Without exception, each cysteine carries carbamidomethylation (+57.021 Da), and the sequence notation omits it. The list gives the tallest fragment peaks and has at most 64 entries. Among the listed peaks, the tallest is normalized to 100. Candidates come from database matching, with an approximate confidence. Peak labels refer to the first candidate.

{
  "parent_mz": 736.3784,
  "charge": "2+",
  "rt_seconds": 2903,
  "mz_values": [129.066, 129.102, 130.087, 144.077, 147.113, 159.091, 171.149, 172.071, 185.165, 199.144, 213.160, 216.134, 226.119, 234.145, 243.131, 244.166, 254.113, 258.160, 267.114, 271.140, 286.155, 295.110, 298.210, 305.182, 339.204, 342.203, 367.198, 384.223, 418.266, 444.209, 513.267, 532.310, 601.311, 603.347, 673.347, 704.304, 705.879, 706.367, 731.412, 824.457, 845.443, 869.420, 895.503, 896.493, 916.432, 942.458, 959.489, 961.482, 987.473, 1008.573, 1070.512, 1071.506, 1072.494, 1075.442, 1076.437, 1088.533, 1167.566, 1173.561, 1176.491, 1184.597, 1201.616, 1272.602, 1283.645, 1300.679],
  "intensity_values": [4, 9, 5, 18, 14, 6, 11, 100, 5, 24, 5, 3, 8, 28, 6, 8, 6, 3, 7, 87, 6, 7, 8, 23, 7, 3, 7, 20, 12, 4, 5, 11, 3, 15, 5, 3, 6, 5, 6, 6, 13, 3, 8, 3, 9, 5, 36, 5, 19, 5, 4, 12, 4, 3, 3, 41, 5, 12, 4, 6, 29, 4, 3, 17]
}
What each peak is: 147.113: y1, 234.145: y2, 305.182: y3, 418.266: y4, 532.310: y5, 603.347: y6, 845.443: y8, 959.489: y9, 1088.533: y10, 1201.616: y11, 601.311: y11^2+, 1300.679: y12, 172.071: b1, 271.140: b2, 384.223: b3, 513.267: b4, 1167.566: b10, 129.102: y1-H2O, 130.087: y1-NH3, 216.134: y2-H2O, 942.458: y9-NH3, 1070.512: y10-H2O, 1071.506: y10-NH3, 1184.597: y11-NH3, 254.113: b2-NH3, 367.198: b3-NH3, 144.077: a1, 185.165: internal-VL-CO, 213.160: internal-VL, 342.203: internal-VLE
Candidates:
  [Carbamyl]-QVLENNQANLASK (prob. 99%)
Mods: carbamylation on the N-terminus
Formula: C60H102N20O23
Error: -0.3 ppm
Backbone bonds with an ion: 11 of 12
Taxon: Homo sapiens
Neutral mass: 1470.742 Da
Residues whose order the peaks leave open: N6-Q7

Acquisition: The sample is from Homo sapiens. Conditions of this sample: strain: U2OS; treatment: hydroxyurea; time: 2 h; extract: His10-SUMO-2 conjugate purification (denaturing). Enzyme: trypsin. These are HCD spectra.